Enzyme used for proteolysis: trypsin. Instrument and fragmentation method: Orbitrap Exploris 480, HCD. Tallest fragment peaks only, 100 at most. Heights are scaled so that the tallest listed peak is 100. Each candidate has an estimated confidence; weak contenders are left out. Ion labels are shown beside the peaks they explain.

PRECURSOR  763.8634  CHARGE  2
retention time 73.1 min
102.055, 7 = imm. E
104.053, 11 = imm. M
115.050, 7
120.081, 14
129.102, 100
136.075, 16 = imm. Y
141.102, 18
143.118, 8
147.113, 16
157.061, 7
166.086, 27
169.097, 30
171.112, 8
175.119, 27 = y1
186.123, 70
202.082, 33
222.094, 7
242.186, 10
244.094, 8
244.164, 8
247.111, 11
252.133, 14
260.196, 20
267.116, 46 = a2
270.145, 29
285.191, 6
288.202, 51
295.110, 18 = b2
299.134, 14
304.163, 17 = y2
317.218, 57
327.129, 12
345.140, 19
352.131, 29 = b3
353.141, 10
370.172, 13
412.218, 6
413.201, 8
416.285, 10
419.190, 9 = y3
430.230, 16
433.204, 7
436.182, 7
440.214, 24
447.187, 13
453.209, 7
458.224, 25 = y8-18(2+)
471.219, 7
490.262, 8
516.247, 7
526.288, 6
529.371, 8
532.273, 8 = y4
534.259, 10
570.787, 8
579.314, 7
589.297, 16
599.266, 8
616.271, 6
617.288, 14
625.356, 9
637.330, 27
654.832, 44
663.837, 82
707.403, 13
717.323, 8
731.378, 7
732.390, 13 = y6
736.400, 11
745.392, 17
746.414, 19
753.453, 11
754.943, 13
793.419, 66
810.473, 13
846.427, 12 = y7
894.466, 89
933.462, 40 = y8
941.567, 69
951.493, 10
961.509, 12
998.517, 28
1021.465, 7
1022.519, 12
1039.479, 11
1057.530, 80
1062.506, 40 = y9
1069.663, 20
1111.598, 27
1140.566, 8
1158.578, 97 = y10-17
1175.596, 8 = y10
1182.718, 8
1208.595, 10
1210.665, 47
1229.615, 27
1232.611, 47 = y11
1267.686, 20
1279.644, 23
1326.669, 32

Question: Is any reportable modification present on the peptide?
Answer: No modifications to list.

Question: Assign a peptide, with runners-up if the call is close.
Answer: MYGLESNSLIDER
P(correct): 0.99
Other candidates: n/a
Likely interfering peptide: GGETLKPSIDLVGKI (2+, m/z 763.94): b2 115.050, b3 244.094, y2 260.196, y3 317.218, b4 345.140, y4 416.285, y5 529.371, y9 941.567, b10 998.517, y10 1069.663, b11 1111.598, b12 1210.665, b13 1267.686